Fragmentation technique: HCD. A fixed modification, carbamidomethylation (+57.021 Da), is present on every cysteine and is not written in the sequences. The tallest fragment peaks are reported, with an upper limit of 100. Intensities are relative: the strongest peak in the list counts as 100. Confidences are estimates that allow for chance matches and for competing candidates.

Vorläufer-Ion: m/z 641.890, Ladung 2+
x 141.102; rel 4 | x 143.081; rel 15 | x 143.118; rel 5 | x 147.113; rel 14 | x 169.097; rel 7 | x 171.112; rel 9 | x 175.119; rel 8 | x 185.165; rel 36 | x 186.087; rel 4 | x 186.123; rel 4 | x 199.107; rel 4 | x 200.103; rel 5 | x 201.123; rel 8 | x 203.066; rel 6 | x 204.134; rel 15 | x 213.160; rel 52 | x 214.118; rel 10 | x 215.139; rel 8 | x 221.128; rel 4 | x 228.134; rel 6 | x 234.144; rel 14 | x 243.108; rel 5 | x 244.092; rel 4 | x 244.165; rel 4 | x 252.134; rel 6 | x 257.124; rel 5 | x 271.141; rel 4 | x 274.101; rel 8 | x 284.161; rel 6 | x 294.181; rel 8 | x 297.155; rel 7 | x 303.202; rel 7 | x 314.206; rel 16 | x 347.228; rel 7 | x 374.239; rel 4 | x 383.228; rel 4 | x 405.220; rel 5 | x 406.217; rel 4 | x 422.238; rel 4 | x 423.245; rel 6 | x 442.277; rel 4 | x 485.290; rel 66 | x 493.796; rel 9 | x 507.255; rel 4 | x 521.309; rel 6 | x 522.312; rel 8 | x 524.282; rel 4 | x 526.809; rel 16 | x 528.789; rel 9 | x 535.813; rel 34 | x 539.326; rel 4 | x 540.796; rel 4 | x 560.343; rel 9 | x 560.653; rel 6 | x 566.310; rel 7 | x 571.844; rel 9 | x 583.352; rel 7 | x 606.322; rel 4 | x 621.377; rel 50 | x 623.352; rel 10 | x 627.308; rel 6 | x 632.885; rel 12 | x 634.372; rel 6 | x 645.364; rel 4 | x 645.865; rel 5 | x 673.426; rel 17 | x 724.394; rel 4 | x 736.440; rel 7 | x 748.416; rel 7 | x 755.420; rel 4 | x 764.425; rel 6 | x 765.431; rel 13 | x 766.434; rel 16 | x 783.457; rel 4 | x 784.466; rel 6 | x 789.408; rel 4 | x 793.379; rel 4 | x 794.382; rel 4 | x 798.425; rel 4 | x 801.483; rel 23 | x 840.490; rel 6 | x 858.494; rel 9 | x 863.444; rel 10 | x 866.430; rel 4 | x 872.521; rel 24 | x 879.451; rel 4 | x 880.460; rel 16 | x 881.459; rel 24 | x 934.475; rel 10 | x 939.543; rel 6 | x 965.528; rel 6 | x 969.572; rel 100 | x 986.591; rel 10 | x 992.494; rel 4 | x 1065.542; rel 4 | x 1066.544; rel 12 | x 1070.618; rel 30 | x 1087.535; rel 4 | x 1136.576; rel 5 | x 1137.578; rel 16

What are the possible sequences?
VLTPAQLNVLSK (confidence 0.99)

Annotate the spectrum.
147.11,y1
234.14,y2
347.23,y3
560.34,y5
673.43,y6
801.48,y7
872.52,y8
969.57,y9
485.29,y9(2+)
1070.62,y10
535.81,y10(2+)
213.16,b2
314.21,b3
526.81,y10-18(2+)
583.35,y11-18(2+)
185.17,a2
632.89,precursor-18(2+)
141.10,internal-PA-28
169.10,internal-PA
171.11,internal-TP-28
186.12,internal-NV-28
199.11,internal-TP
200.10,internal-AQ
201.12,internal-LS
214.12,internal-NV
215.14,internal-LT
228.13,internal-LN
297.16,internal-PAQ
383.23,internal-LTPA
524.28,internal-PAQLN
623.35,internal-PAQLNV